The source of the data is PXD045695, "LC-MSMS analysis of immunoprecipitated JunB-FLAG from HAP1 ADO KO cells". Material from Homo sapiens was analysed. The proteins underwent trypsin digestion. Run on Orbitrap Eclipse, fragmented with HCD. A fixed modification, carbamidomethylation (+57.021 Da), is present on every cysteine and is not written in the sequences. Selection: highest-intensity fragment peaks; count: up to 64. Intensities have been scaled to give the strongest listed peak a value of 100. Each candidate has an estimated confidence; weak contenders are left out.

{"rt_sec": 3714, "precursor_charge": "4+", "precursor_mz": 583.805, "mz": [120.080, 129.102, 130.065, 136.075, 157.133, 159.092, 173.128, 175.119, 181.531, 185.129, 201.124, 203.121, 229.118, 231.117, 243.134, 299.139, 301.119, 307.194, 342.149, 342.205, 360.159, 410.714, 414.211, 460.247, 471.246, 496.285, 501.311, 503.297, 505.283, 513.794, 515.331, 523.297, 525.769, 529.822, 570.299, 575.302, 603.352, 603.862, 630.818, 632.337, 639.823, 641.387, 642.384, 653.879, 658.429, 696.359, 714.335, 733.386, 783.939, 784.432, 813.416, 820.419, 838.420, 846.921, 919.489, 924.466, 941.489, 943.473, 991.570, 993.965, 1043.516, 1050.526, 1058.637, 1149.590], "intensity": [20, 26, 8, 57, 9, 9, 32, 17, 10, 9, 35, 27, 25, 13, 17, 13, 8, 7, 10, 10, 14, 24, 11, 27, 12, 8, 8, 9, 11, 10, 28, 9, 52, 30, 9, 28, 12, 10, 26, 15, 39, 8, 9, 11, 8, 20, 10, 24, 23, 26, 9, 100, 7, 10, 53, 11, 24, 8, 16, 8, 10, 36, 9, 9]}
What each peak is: {"175.119": "y1 +R", "503.297": "y4 +EAK", "632.337": "y5 +E", "733.386": "y6 +T", "820.419": "y7 +S", "410.714": "y7^2", "919.489": "y8 +V", "460.247": "y8^2", "1050.526": "y9 +M", "525.769": "y9^2", "1149.590": "y10 +V", "575.302": "y10^2", "639.823": "y11^2 +E", "696.359": "y12^2 +I", "641.387": "b5", "941.489": "b8 +GNE", "471.246": "b8^2", "630.818": "y11-H2O^2", "924.466": "b8-NH3", "201.124": "int EV-CO", "203.121": "int VM-CO", "229.118": "int EV", "231.117": "int VM", "243.134": "int EI", "342.149": "int EVM-H2O", "342.205": "int IEV", "360.159": "int EVM", "159.092": "imm(W)"}
First choice: VKNWLGNEIEVMVSTEEAKR
Estimated confidence: confident
Mods: none; Formula: C101H166N28O33S; Explained intensity: 58%; Cleavages seen: 11 of 19; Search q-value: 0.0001; Protein's organism: Homo sapiens; Observed mass: 2331.191 Da